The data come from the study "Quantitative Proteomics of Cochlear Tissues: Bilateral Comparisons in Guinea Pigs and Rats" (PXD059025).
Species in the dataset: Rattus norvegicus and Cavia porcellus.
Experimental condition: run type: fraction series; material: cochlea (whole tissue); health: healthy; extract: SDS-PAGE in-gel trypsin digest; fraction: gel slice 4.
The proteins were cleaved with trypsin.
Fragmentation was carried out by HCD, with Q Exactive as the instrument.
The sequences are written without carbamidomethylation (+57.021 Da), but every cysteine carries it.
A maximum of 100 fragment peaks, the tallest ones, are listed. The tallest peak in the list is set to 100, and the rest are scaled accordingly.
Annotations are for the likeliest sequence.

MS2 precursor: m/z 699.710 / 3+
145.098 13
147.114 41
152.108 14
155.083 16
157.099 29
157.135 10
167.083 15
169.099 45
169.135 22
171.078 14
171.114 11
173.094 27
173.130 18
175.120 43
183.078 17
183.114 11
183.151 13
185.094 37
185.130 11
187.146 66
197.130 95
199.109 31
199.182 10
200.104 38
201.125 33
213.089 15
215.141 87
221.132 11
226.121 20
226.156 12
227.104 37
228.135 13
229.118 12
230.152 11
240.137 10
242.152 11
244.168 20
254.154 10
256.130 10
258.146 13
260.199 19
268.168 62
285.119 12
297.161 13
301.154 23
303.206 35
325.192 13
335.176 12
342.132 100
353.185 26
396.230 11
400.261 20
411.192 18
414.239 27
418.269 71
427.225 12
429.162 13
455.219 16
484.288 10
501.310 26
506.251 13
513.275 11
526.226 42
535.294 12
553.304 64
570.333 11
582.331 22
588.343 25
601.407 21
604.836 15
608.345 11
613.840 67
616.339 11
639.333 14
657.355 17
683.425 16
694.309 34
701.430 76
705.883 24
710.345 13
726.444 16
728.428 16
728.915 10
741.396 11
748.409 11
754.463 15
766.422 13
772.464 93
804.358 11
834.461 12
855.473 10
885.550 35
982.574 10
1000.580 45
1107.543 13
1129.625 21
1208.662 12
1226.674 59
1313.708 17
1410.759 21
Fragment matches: none
Candidate peptides: no reliable match
Measured neutral mass: 2096.108 Da